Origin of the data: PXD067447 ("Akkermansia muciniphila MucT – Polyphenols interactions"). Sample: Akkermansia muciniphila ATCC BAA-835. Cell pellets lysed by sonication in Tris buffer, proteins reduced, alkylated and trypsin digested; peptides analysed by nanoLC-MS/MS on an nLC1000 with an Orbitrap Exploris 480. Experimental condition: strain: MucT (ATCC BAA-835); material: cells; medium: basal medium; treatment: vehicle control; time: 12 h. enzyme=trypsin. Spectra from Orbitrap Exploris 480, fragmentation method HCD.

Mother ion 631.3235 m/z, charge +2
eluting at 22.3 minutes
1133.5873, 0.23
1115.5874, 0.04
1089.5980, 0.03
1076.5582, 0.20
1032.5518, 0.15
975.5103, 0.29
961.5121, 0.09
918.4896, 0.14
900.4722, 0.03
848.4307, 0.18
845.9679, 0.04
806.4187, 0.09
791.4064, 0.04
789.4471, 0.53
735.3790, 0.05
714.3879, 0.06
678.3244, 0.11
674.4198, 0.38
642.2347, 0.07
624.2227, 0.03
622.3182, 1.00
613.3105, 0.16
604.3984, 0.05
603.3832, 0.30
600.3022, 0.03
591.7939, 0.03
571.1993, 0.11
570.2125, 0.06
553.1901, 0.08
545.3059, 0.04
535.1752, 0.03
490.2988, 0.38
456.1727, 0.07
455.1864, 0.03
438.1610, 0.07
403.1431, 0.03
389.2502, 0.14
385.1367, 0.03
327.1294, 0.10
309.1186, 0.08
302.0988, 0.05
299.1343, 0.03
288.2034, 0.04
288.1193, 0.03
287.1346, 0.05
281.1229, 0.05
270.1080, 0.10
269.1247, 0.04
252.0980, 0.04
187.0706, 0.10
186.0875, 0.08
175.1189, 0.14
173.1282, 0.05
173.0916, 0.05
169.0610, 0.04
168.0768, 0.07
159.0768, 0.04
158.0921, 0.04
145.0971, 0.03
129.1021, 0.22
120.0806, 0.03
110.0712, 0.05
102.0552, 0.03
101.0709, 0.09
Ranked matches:
#1 QGTGEDALTTLR | very strong, 99%
Explained intensity: 71%
Bond coverage: 11 of 11
Order taken from the database: none
Fragment assignments: [(622.3182, "precursor-H2O++"), (789.4471, "y7"), (490.2988, "y4"), (674.4198, "y6"), (603.3832, "y5"), (975.5103, "y9"), (1133.5873, "y11"), (1076.5582, "y10"), (175.1189, "y1"), (389.2502, "y3"), (918.4896, "y8"), (571.1993, "b6-NH3"), (270.1080, "b3-NH3"), (327.1294, "b4-NH3"), (187.0706, "internal-GE"), (101.0709, "a1"), (186.0875, "b2"), (168.0768, "b2-H2O"), (456.1727, "b5-NH3"), (642.2347, "b7-NH3"), (570.2125, "b6-H2O"), (287.1346, "b3"), (302.0988, "internal-GED"), (269.1247, "b3-H2O"), (159.0768, "internal-GT"), (288.2034, "y2"), (158.0921, "a2"), (169.0610, "b2-NH3"), (455.1864, "b5-H2O"), (288.1193, "internal-TGE"), (102.0552, "Imm-E"), (900.4722, "y8-H2O"), (403.1431, "internal-TGED")]